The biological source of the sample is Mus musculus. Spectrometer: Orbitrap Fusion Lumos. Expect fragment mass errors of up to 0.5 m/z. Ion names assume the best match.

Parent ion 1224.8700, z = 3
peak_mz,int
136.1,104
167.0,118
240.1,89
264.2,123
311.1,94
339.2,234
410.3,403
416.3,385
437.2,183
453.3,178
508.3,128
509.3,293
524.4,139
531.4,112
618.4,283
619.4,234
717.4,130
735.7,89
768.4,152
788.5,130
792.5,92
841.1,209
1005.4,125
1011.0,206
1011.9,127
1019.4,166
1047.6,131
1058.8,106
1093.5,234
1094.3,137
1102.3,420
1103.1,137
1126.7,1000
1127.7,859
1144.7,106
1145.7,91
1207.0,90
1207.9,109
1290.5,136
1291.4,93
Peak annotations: no assignments
Likeliest peptide: no reliable match